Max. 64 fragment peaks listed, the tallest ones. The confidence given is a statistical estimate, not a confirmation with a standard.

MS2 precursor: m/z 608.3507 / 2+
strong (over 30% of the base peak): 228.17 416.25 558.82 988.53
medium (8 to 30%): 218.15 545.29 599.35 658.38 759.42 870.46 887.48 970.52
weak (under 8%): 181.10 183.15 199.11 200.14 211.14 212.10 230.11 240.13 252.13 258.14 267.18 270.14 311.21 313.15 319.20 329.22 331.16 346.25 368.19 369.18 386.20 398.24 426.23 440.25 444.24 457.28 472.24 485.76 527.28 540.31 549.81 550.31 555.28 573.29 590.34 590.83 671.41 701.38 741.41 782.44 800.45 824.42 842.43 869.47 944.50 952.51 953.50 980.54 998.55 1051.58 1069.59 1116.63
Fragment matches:
  218.15 y2+ +AK
  319.20 y3+ +T
  416.25 y4+ +P
  545.29 y5+ +E
  658.38 y6+ +L
  759.42 y7+ +T
  887.48 y8+ +Q
  444.24 y8++
  988.53 y9+ +T
  1116.63 y10+ +K
  558.82 y10++
  228.17 b2+ +VK
  329.22 b3+ +T
  457.28 b4+ +Q
  671.41 b6+ +TL
  800.45 b7+ +E
  998.55 b9+ +PT
  1069.59 b10+ +A
  200.14 y2-H2O+
  398.24 y4-H2O+
  527.28 y5-H2O+
  741.41 y7-H2O+
  869.47 y8-H2O+
  870.46 y8-NH3+
  970.52 y9-H2O+
  485.76 y9-H2O++
  549.81 y10-H2O++
  550.31 y10-NH3++
  211.14 b2-NH3+
  311.21 b3-H2O+
  440.25 b4-NH3+
  540.31 b5-H2O+
  782.44 b7-H2O+
  980.54 b9-H2O+
  1051.58 b10-H2O+
  599.35 precursor-H2O++
  181.10 int(PT-H2O)
  199.11 int(PT)
  212.10 int(TQ-H2O)
  230.11 int(TQ)
  252.13 int(PTA-H2O)
  270.14 int(PTA)
  313.15 int(TQT-H2O)
  331.16 int(TQT)
  472.24 int(QTLE)
Matches:
#1 VKTQTLEPTAK | 99%
PTMs: none | Chemical formula: C53H94N14O18 | Monoisotopic mass: 1214.6871 Da | Error: -0.2 ppm | Explained intensity: 92% | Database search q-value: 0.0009 | Source protein: ATP synthase subunit 5, mitochondrial (CTHT_0005850, G0RY90) | Termini: one end was not made by the enzyme

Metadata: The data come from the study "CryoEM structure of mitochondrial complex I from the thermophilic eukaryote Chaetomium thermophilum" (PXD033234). Taxonomy: Thermochaetoides thermophila. The sample: material: purified mitochondrial complex I. The enzyme used for digestion was trypsin. Fragmentation was carried out by HCD, with Orbitrap Fusion Lumos as the instrument.